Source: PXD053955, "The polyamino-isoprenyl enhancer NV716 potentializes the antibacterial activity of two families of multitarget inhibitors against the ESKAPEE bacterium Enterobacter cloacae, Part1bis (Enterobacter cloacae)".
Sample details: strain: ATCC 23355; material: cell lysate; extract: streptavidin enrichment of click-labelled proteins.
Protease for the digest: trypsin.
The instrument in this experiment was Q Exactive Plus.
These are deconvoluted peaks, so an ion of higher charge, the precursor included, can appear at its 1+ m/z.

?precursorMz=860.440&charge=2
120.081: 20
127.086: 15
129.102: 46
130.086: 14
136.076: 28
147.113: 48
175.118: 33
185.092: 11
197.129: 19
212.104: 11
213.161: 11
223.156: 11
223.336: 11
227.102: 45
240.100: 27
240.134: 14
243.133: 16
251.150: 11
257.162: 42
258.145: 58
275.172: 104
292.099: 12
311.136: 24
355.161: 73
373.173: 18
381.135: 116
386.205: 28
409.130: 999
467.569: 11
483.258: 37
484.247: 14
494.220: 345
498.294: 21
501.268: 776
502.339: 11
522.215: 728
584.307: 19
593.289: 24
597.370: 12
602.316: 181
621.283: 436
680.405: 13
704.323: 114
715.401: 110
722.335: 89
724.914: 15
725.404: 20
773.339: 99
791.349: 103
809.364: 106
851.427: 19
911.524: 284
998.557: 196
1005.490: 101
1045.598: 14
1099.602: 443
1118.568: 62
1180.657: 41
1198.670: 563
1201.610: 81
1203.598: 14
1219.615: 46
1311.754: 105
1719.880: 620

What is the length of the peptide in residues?
Residues: 15.

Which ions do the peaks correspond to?
ion	m/z
y1+ +K	147.113
y2+ +Q	275.172
y4+ +PE	501.268
y5+ +T	602.316
y6+ +L	715.401
y8+ +PV	911.524
y9+ +S	998.557
y10+ +T	1099.602
y11+ +V	1198.670
y12+ +I	1311.754
y13++ +H	724.914
b3+ +C(cam)Q(-nh3)H	409.130
b4+ +I	522.215
b5+ +V	621.283
b6+ +T	722.335
b7+ +S	809.364
b9+ +PV	1005.490
b10+ +L	1118.568
b11+ +T	1219.615
y1-H2O+	129.102
y1-NH3+	130.086
y2-H2O+	257.162
y2-NH3+	258.145
y3-H2O+	386.205
y4-H2O+	483.258
y4-NH3+	484.247
y5-H2O+	584.307
y11-H2O+	1180.657
b6-H2O+	704.323
b7-H2O+	791.349
b11-H2O+	1201.610
a3+	381.135
a4+	494.220
a5+	593.289
precursor+	1719.880
internal SP	185.092
internal PV	197.129
internal IV	213.161
internal HI-CO	223.156
internal PE	227.102
internal HI	251.150
internal PEQ	355.161

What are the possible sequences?
C(cam)Q(-nh3)HIVTSPVLTPEQK - 0.90

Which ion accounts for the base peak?
At m/z 409.130 the ion is b3+, which denotes the first 3 residues (CQH), charge 1+.

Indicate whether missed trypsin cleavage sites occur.
Missed sites: 0.

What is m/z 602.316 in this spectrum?
m/z: 602.316 | Ion: y5+ | Description: the last 5 residues (TPEQK), charge 1+